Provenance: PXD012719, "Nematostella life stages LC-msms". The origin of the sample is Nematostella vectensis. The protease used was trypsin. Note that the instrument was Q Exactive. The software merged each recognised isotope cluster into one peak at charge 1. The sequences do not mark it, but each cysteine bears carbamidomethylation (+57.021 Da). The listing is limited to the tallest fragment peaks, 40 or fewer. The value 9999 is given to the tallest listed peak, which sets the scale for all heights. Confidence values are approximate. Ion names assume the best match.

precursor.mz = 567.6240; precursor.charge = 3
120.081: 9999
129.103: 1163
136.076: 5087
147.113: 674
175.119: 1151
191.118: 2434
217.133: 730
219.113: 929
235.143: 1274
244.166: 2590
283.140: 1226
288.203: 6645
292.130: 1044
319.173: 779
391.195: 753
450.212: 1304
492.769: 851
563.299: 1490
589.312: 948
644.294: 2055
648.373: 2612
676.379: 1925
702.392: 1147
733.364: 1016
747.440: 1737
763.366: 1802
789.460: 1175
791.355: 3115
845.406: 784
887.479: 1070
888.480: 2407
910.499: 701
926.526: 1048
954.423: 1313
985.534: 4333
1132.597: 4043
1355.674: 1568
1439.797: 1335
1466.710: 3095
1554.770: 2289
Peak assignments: 147.113 = y1, 244.166 = y2, 648.373 = y5, 747.440 = y6, 910.499 = y7, 644.294 = b6, 791.355 = b7, 954.423 = b8, 129.103 = y1-H2O, 120.081 = b2-NH3^2, 763.366 = a7, 391.195 = internal VYQ, 136.076 = immonium Y
Plausible peptides:
- VRNCGGFYVYQLPK	90%
Formula: C78H117N21O20S | Monoisotopic mass: 1699.8504 Da | Backbone bonds with an ion: 6 of 13 | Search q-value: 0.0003 | Residues whose order the peaks leave open: V1-G6, Y10-L12